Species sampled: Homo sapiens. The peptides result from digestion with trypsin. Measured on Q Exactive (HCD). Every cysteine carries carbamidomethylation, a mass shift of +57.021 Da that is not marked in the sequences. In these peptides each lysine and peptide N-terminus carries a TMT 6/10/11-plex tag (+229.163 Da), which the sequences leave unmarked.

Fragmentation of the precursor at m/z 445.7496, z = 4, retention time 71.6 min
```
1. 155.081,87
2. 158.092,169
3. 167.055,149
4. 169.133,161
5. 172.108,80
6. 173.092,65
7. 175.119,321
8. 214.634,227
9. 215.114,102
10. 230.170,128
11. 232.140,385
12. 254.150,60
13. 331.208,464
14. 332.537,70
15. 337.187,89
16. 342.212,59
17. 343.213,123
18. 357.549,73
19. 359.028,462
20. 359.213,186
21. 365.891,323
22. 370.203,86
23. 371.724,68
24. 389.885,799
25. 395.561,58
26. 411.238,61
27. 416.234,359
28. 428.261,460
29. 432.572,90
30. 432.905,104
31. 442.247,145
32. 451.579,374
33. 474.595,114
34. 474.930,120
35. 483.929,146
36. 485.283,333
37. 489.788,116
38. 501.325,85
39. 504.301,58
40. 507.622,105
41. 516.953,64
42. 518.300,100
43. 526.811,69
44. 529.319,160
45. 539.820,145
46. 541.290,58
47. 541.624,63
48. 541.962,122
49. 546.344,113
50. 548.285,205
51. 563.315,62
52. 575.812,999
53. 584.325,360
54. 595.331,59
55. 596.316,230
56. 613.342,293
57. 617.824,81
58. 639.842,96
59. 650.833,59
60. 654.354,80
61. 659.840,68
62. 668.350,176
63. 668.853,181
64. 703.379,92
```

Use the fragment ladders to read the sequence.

For the precursor at m/z 445.7496 in charge state 4+, the neutral mass is 1778.969 Da.

y series | from C-terminus | start H2O + H+ (19.018):
y1 175.119: +156.101 = R
y2 232.140: +57.021 = G
y3 331.208: +99.068 = V
y4 428.261: +97.053 = P
y5 485.283: +57.022 = G
y6 613.342: +128.059 = Q
Last y -> MH+ (whole peptide): 1166.63 = a stretch that the mass alone does not identify

Take a proton (1.007) as the start and read the b series from the N-terminus:
b1 359.213: +358.206 = E with the terminal +229.16
b2 416.234: +57.021 = G
b3 529.319: +113.085 = L/I

The complement of y 613.342 lies 638.32 from b 529.319: a stretch that the mass alone does not identify

So far the sequence reads EGL<gap 638.32>QGPVGR, with masses in place of the unread parts. Read L as L or I.

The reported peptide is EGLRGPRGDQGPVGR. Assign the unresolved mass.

RGPRGD weighs 638.325, for the gap of 638.32.
Total: 1778.970 Da calculated, 1778.969 Da from the precursor.

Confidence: secure
Marked peaks:
155.08: int(GP)
158.09: y1-NH3
175.12: y1
214.63: y4^2
215.11: y2-NH3
230.17: cleaved tag
232.14: y2
254.15: int(GPV)
331.21: y3
332.54: b7^3
343.21: b4^2
359.21: b1
371.72: b5^2
389.89: b9^3
411.24: y4-NH3
416.23: b2
428.26: y4
432.57: b10^3
432.91: b10^3 iso1
451.58: b11^3
474.60: y14^3
474.93: y14^3 iso1
483.93: b12^3
485.28: y5
489.79: b7-NH3^2
501.33: a3
516.95: b13^3
518.30: b8-NH3^2
526.81: b8^2
529.32: b3
548.29: y11^2
575.81: b9-NH3^2
584.33: b9^2
596.32: y6-NH3
613.34: y6
617.82: y12-NH3^2
639.84: b10-NH3^2
668.35: b11-NH3^2
668.85: b11-NH3^2 iso1